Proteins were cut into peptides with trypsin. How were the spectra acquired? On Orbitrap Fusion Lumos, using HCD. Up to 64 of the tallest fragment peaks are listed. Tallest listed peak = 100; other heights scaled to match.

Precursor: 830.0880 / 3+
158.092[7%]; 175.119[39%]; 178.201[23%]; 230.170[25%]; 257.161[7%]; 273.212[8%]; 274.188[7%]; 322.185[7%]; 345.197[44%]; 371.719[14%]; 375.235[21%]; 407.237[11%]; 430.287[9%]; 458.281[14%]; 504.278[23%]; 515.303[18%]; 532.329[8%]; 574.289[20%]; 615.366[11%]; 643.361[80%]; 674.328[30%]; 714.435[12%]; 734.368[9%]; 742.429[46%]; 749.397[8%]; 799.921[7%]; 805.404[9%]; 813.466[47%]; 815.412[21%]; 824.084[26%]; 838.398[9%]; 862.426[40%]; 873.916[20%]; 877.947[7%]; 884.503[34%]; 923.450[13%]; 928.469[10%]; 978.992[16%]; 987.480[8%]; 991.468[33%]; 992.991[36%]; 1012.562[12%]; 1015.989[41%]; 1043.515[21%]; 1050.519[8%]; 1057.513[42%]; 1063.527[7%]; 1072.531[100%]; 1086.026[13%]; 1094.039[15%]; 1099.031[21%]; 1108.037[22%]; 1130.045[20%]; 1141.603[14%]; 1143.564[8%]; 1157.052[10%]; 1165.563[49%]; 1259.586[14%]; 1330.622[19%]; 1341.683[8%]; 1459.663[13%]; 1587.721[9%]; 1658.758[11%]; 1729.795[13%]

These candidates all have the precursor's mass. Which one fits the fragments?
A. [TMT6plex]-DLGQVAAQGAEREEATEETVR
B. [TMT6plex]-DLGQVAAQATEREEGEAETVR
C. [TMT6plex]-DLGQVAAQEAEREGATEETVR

(C)

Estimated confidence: very high
Peak annotations: 158.092 = y1-NH3; 175.119 = y1; 230.170 = whole tag; 257.161 = y2-NH3; 274.188 = y2; 345.197 = b1; 375.235 = y3; 430.287 = a2; 458.281 = b2; 504.278 = y4; 515.303 = b3; 574.289 = y10++; 615.366 = a4; 643.361 = b4; 674.328 = y12++; 714.435 = a5; 734.368 = y6; 742.429 = b5; 749.397 = b12++; 805.404 = y7; 813.466 = b6; 824.084 = prec-H2O+++; 838.398 = y15++; 862.426 = y8; 873.916 = y16++; 877.947 = b15++; 884.503 = b7; 923.450 = y17++; 928.469 = b16++; 987.480 = y18++; 991.468 = y9; 992.991 = b17++; 1012.562 = b8; 1015.989 = y19++; 1057.513 = b18++; 1063.527 = y20-H2O++; 1072.531 = y20++; 1099.031 = b19-H2O++; 1108.037 = b19++; 1141.603 = b9; 1259.586 = y11-NH3; 1330.622 = y12-NH3; 1341.683 = b11; 1459.663 = y13-NH3; 1587.721 = y14-NH3; 1658.758 = y15-NH3; 1729.795 = y16-NH3